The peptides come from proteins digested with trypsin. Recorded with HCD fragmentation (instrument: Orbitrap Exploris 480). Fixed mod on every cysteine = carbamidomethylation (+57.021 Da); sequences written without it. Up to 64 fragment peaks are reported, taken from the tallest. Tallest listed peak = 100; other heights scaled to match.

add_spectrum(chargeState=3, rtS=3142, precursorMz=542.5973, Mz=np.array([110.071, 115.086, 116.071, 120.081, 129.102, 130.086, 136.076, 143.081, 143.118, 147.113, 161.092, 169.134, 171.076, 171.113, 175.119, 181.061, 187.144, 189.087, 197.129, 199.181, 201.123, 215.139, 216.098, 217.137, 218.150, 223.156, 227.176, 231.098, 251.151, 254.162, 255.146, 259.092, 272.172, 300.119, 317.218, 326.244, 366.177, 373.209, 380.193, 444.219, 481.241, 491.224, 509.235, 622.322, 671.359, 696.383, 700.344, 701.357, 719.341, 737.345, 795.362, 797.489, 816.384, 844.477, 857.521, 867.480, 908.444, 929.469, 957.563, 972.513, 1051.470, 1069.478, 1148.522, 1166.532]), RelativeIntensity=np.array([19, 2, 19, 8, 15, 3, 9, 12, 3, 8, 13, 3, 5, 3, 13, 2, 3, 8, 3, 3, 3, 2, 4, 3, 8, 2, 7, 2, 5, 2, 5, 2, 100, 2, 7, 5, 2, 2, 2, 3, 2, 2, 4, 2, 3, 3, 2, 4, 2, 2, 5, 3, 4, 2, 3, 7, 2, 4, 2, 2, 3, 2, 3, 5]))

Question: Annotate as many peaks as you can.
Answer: 175.119 -> y1 | 272.172 -> y2 | 444.219 -> y4 | 701.357 -> y7 | 816.384 -> y8 | 929.469 -> y9 | 189.087 -> b2 | 1069.478 -> b10 | 254.162 -> y2-18 | 255.146 -> y2-17 | 171.076 -> b2-18 | 300.119 -> b3-18 | 1051.470 -> b10-18 | 161.092 -> a2 | 143.118 -> internal GL-28 | 171.113 -> internal GL | 223.156 -> internal LH-28 | 231.098 -> internal TE | 251.151 -> internal LH | 259.092 -> internal EE | 366.177 -> internal HLD | 380.193 -> internal ELH | 509.235 -> internal EELH | 110.071 -> imm H

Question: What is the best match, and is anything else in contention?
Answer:
  STEELHLDSGLGDPR: 0.99

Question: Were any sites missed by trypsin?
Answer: The peptide contains none.

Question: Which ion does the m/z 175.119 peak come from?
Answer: Ion: y1. m/z: 175.119. Corresponds to the last residue (R), charge 1+.